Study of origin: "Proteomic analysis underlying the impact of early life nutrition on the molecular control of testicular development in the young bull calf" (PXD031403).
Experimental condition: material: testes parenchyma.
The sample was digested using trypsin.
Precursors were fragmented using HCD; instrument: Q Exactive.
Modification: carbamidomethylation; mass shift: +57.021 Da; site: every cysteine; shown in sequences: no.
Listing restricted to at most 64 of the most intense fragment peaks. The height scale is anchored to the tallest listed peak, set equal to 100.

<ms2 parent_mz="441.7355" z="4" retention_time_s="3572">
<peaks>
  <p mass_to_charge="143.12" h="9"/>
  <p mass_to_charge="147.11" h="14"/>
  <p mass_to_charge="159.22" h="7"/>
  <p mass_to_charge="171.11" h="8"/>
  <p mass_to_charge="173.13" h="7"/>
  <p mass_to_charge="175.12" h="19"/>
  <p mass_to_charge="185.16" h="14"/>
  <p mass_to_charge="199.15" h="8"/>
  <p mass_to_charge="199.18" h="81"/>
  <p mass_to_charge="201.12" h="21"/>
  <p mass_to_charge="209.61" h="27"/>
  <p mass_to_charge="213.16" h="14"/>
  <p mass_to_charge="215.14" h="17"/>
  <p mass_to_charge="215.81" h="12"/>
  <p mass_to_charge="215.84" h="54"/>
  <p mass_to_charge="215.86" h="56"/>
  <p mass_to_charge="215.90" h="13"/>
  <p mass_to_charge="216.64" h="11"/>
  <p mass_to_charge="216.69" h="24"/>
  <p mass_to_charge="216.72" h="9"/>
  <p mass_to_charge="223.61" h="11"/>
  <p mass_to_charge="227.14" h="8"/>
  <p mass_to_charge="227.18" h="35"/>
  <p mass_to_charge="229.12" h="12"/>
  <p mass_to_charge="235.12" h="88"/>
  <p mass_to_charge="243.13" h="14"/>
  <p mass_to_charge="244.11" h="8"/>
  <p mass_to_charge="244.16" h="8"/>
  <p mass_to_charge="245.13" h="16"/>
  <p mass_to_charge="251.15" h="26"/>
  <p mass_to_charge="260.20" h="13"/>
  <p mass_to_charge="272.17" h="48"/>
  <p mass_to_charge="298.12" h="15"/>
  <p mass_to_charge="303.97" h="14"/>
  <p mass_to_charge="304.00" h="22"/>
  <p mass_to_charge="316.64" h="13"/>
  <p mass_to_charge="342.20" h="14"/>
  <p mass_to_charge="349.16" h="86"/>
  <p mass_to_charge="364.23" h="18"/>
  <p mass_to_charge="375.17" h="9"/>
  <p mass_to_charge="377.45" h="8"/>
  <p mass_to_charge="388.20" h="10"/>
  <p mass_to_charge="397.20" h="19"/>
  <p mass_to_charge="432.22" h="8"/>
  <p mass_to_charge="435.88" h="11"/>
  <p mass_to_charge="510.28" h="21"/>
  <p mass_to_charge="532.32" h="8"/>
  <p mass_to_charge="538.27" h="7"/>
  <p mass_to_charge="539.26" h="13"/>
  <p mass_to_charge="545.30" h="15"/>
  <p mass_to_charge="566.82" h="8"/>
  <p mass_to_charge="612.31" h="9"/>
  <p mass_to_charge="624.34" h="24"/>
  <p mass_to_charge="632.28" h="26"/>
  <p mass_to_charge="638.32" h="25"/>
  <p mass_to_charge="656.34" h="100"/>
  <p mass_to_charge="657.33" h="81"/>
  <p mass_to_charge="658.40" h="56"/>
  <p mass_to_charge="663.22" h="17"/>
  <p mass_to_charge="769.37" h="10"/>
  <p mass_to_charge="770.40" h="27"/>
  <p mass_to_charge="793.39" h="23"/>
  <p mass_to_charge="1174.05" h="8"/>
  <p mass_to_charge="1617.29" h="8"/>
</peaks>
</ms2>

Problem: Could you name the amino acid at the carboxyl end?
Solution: Residue: arginine (R).

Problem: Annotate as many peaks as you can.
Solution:
175.12: y1
272.17: y2
656.34: y6
793.39: y7
397.20: y7^2+
510.28: y9^2+
566.82: y10^2+
624.34: y11^2+
235.12: b2
349.16: b3
223.61: b4^2+
632.28: b6
316.64: b6^2+
638.32: y6-H2O
388.20: y7-H2O^2+
342.20: DIL internal
364.23: LLH internal

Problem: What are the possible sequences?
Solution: PHNPADILLHPTGEPR
How sure: 99%
Alternative assignments: nothing close

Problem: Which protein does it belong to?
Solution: Isoform 2 of Tensin-1 (TNS1, Q9GLM4-2), residues 990 to 1005; it is shared, with other genes numbering 7.

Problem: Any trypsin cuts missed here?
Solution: No site was missed.

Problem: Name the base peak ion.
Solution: m/z 656.34 = y6; the last 6 residues (PTGEPR), charge 1+.